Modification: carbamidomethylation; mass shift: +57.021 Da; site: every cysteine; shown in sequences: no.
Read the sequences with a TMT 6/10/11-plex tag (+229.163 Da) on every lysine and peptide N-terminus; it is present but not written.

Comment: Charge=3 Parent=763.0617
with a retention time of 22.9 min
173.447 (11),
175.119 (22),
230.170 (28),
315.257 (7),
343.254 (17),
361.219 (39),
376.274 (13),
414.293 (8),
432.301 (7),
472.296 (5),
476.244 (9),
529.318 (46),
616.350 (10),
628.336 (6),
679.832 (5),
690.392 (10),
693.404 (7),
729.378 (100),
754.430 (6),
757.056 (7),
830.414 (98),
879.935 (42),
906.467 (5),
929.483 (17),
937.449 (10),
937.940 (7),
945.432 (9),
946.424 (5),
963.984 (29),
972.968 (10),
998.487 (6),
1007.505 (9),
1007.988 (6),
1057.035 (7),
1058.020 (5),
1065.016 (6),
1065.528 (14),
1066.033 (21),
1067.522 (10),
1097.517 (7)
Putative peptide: LAN(deam)SVDVGSLRDPQEDSVR, 99%
PTMs: deamidation on N3 | Monoisotopic mass: 2286.1655 Da | Mass error: -1.0 ppm | Matched intensity: 62% | Precursor neutral mass: 2286.163 Da
Matched peaks:
173.447 (11) = ?,
175.119 (22) = y1,
230.170 (28) = cleaved tag,
315.257 (7) = a1,
343.254 (17) = b1,
361.219 (39) = y3,
376.274 (13) = ?,
414.293 (8) = b2,
432.301 (7) = ?,
472.296 (5) = ?,
476.244 (9) = y4,
529.318 (46) = b3,
616.350 (10) = b4,
628.336 (6) = ?,
679.832 (5) = y12++,
690.392 (10) = ?,
693.404 (7) = ?,
729.378 (100) = y13++,
754.430 (6) = ?,
757.056 (7) = prec-H2O+++,
830.414 (98) = ?,
879.935 (42) = y16++,
906.467 (5) = b15++,
929.483 (17) = ?,
937.449 (10) = y17++,
937.940 (7) = ?,
945.432 (9) = y8,
946.424 (5) = ?,
963.984 (29) = b16++,
972.968 (10) = y18++,
998.487 (6) = b17-H2O++,
1007.505 (9) = b17++,
1007.988 (6) = ?,
1057.035 (7) = b18++,
1058.020 (5) = ?,
1065.016 (6) = ?,
1065.528 (14) = ?,
1066.033 (21) = ?,
1067.522 (10) = ?,
1097.517 (7) = ?

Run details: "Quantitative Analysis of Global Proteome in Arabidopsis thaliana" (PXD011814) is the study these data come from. In terms of species, the sample is from Arabidopsis thaliana. Sample conditions: material: seedling. The protease used was trypsin. MS2 spectra: HCD, acquired on Q Exactive.